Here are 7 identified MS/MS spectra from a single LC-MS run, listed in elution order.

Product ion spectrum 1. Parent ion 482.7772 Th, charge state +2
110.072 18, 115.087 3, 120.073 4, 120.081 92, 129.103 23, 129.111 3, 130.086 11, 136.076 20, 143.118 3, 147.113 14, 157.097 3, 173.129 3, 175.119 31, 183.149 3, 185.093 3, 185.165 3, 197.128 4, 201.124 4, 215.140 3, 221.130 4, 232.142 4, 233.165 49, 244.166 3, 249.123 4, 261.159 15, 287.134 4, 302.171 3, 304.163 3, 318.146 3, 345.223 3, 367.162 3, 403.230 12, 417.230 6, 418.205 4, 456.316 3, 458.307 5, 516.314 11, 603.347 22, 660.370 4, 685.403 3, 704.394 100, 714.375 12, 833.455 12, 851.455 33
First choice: IFTSLVER, very strong, 99%
Peaks accounted for:
110.072 18 unknown, 115.087 3 unknown, 120.073 4 unknown, 120.081 92 imm(F), 129.103 23 unknown, 129.111 3 unknown, 130.086 11 unknown, 136.076 20 unknown, 143.118 3 unknown, 147.113 14 unknown, 157.097 3 unknown, 173.129 3 SL-CO internal, 175.119 31 y(1), 183.149 3 unknown, 185.093 3 unknown, 185.165 3 unknown, 197.128 4 unknown, 201.124 4 SL internal, 215.140 3 unknown, 221.130 4 FT-CO internal, 232.142 4 unknown, 233.165 49 a(2), 244.166 3 unknown, 249.123 4 FT internal, 261.159 15 b(2), 287.134 4 y(2)-NH3, 302.171 3 TSL internal, 304.163 3 y(2), 318.146 3 unknown, 345.223 3 unknown, 367.162 3 unknown, 403.230 12 y(3), 417.230 6 y(7)-H2O++, 418.205 4 unknown, 456.316 3 unknown, 458.307 5 unknown, 516.314 11 y(4), 603.347 22 y(5), 660.370 4 unknown, 685.403 3 unknown, 704.394 100 y(6), 714.375 12 unknown, 833.455 12 y(7)-H2O, 851.455 33 y(7)

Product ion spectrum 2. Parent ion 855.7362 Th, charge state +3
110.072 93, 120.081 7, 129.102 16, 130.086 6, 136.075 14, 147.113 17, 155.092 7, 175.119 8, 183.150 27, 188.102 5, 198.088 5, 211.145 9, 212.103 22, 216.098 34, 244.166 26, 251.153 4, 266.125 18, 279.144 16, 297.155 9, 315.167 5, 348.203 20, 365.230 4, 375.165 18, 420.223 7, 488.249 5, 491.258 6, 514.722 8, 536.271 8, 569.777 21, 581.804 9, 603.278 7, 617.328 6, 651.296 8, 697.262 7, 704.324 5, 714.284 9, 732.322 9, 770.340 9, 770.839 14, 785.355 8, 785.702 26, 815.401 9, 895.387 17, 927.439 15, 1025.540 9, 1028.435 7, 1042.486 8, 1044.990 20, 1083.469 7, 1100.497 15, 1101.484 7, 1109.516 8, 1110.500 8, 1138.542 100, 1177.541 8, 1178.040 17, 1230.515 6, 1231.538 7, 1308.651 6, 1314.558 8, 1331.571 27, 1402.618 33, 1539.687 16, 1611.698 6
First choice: NTVGGANNDNAATGGIPNYLDEYPK, strong, 90%
Peaks accounted for:
110.072 93 unknown, 120.081 7 unknown, 129.102 16 y(1)-H2O, 130.086 6 y(1)-NH3, 136.075 14 imm(Y), 147.113 17 y(1), 155.092 7 unknown, 175.119 8 unknown, 183.150 27 unknown, 188.102 5 a(2), 198.088 5 b(2)-H2O, 211.145 9 unknown, 212.103 22 unknown, 216.098 34 b(2), 244.166 26 y(2), 251.153 4 unknown, 266.125 18 unknown, 279.144 16 unknown, 297.155 9 b(3)-H2O, 315.167 5 b(3), 348.203 20 unknown, 365.230 4 unknown, 375.165 18 PNY internal, 420.223 7 unknown, 488.249 5 IPNY internal, 491.258 6 unknown, 514.722 8 unknown, 536.271 8 y(4), 569.777 21 y(9)++, 581.804 9 unknown, 603.278 7 PNYLD internal, 617.328 6 unknown, 651.296 8 y(5), 697.262 7 unknown, 704.324 5 unknown, 714.284 9 unknown, 732.322 9 PNYLDE internal, 770.340 9 unknown, 770.839 14 unknown, 785.355 8 unknown, 785.702 26 unknown, 815.401 9 unknown, 895.387 17 unknown, 927.439 15 y(7), 1025.540 9 unknown, 1028.435 7 b(11), 1042.486 8 unknown, 1044.990 20 unknown, 1083.469 7 unknown, 1100.497 15 unknown, 1101.484 7 unknown, 1109.516 8 unknown, 1110.500 8 unknown, 1138.542 100 y(9), 1177.541 8 unknown, 1178.040 17 unknown, 1230.515 6 unknown, 1231.538 7 unknown, 1308.651 6 y(11), 1314.558 8 b(15), 1331.571 27 unknown, 1402.618 33 unknown, 1539.687 16 unknown, 1611.698 6 unknown

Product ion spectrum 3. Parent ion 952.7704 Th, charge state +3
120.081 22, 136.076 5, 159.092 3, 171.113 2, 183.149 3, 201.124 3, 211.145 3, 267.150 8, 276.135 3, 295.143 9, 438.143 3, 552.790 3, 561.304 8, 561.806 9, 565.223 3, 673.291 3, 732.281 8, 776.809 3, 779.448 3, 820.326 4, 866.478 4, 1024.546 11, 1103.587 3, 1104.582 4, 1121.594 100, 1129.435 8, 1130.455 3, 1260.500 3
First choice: FFYNC[Carbamidomethyl]PDNAFQM[Oxidation]ALPGTSYSLLQR, strong, 90%
Peaks accounted for:
120.081 22 imm(F), 136.076 5 imm(Y), 159.092 3 unknown, 171.113 2 unknown, 183.149 3 LP-CO internal, 201.124 3 SL internal, 211.145 3 LP internal, 267.150 8 a(2), 276.135 3 FQ internal, 295.143 9 b(2), 438.143 3 YNC[Carbamidomethyl] internal, 552.790 3 y(10)-NH3++, 561.304 8 y(10)++, 561.806 9 y(10)++ isotope, 565.223 3 unknown, 673.291 3 PDNAFQ internal, 732.281 8 b(5), 776.809 3 unknown, 779.448 3 y(6), 820.326 4 unknown, 866.478 4 y(7), 1024.546 11 y(9), 1103.587 3 y(10)-H2O, 1104.582 4 y(10)-NH3, 1121.594 100 y(10), 1129.435 8 b(9), 1130.455 3 unknown, 1260.500 3 unknown

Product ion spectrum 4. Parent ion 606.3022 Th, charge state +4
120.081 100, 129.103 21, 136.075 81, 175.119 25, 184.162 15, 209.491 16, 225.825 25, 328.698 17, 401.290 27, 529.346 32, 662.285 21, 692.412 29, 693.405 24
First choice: ANNDLTHEHYQFFLYQLLR, strong, 90%
Peaks accounted for:
120.081 100 imm(F), 129.103 21 unknown, 136.075 81 imm(Y), 175.119 25 y(1), 184.162 15 unknown, 209.491 16 unknown, 225.825 25 unknown, 328.698 17 unknown, 401.290 27 y(3), 529.346 32 y(4), 662.285 21 b(11)++, 692.412 29 y(5), 693.405 24 unknown

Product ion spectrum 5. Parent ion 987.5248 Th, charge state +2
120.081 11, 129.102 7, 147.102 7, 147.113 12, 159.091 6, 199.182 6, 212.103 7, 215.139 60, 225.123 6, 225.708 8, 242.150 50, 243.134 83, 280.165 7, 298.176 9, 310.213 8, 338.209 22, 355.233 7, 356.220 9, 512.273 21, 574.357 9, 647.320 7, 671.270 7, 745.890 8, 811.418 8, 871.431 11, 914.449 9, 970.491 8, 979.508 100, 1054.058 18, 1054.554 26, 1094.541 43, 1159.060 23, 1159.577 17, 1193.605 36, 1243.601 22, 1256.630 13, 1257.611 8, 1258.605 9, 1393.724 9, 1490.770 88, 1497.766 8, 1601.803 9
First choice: EIIQPTVVDPASFMIWK, very strong, 99%
Peaks accounted for:
120.081 11 imm(F), 129.102 7 y(1)-H2O, 147.102 7 unknown, 147.113 12 y(1), 159.091 6 imm(W), 199.182 6 unknown, 212.103 7 unknown, 215.139 60 a(2), 225.123 6 b(2)-H2O, 225.708 8 unknown, 242.150 50 IQ internal, 243.134 83 b(2), 280.165 7 PTV-H2O internal, 298.176 9 PTV internal, 310.213 8 unknown, 338.209 22 b(3)-H2O, 355.233 7 IIQ internal, 356.220 9 b(3), 512.273 21 PTVVD internal, 574.357 9 unknown, 647.320 7 PASFMI internal, 671.270 7 unknown, 745.890 8 y(13)++, 811.418 8 y(6), 871.431 11 unknown, 914.449 9 unknown, 970.491 8 unknown, 979.508 100 y(8), 1054.058 18 unknown, 1054.554 26 unknown, 1094.541 43 y(9), 1159.060 23 unknown, 1159.577 17 unknown, 1193.605 36 y(10), 1243.601 22 unknown, 1256.630 13 unknown, 1257.611 8 unknown, 1258.605 9 unknown, 1393.724 9 y(12), 1490.770 88 y(13), 1497.766 8 unknown, 1601.803 9 y(14)-NH3

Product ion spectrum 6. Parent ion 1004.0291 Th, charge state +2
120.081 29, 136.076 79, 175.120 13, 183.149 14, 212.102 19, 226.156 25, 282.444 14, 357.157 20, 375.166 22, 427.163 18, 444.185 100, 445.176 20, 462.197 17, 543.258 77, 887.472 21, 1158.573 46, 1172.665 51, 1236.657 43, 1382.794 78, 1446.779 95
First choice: NPYSVPIPIM[Oxidation]EIDYVLK, strong, 90%
Peaks accounted for:
120.081 29 unknown, 136.076 79 imm(Y), 175.120 13 unknown, 183.149 14 unknown, 212.102 19 b(2), 226.156 25 unknown, 282.444 14 unknown, 357.157 20 b(3)-H2O, 375.166 22 b(3), 427.163 18 unknown, 444.185 100 b(4)-H2O, 445.176 20 b(4)-NH3, 462.197 17 b(4), 543.258 77 b(5)-H2O, 887.472 21 unknown, 1158.573 46 unknown, 1172.665 51 unknown, 1236.657 43 y(10), 1382.794 78 y(12)-CH4SO, 1446.779 95 y(12)

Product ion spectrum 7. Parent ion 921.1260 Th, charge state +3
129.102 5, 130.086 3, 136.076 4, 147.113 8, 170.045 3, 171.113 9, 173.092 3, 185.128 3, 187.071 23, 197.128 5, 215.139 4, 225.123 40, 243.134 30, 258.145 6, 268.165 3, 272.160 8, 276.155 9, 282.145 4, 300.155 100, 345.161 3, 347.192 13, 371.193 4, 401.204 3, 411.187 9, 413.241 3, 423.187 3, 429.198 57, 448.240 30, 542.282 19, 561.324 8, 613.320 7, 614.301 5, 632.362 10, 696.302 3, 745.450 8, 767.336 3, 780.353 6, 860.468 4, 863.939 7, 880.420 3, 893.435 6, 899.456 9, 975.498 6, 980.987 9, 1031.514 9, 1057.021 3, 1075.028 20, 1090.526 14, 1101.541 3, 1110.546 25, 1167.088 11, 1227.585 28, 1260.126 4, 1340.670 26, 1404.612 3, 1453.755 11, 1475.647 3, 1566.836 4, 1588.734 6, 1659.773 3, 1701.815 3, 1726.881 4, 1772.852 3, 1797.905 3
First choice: [Acetyl]-SLGEIASTYAC[Carbamidomethyl]LILHDDDIAITAEK, very strong, 99%
Peaks accounted for:
129.102 5 y(1)-H2O, 130.086 3 y(1)-NH3, 136.076 4 imm(Y), 147.113 8 y(1), 170.045 3 unknown, 171.113 9 LG internal, 173.092 3 TA internal, 185.128 3 IA internal, 187.071 23 GE internal, 197.128 5 unknown, 215.139 4 a(2), 225.123 40 b(2)-H2O, 243.134 30 b(2), 258.145 6 y(2)-H2O, 268.165 3 unknown, 272.160 8 a(3), 276.155 9 y(2), 282.145 4 b(3)-H2O, 300.155 100 b(3), 345.161 3 AC[Carbamidomethyl]L internal, 347.192 13 y(3), 371.193 4 GEIA internal, 401.204 3 a(4), 411.187 9 b(4)-H2O, 413.241 3 LGEI internal, 423.187 3 ASTY internal, 429.198 57 b(4), 448.240 30 y(4), 542.282 19 b(5), 561.324 8 y(5), 613.320 7 b(6), 614.301 5 y(11)++, 632.362 10 y(6), 696.302 3 unknown, 745.450 8 y(7), 767.336 3 unknown, 780.353 6 unknown, 860.468 4 y(8), 863.939 7 y(15)++, 880.420 3 unknown, 893.435 6 unknown, 899.456 9 y(16)++, 975.498 6 y(9), 980.987 9 y(17)++, 1031.514 9 y(18)++, 1057.021 3 unknown, 1075.028 20 y(19)++, 1090.526 14 y(10), 1101.541 3 y(20)-H2O++, 1110.546 25 y(20)++, 1167.088 11 y(21)++, 1227.585 28 y(11), 1260.126 4 y(23)++, 1340.670 26 y(12), 1404.612 3 unknown, 1453.755 11 y(13), 1475.647 3 unknown, 1566.836 4 y(14), 1588.734 6 unknown, 1659.773 3 unknown, 1701.815 3 unknown, 1726.881 4 y(15), 1772.852 3 unknown, 1797.905 3 y(16)

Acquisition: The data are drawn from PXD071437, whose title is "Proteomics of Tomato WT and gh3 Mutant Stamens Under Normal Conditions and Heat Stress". In terms of species, the sample is from Solanum lycopersicum. Recorded for this sample: strain: Micro-Tom; material: stamens from 10 mm floral buds. Proteins were cut into peptides with trypsin. Source instrument: Q Exactive.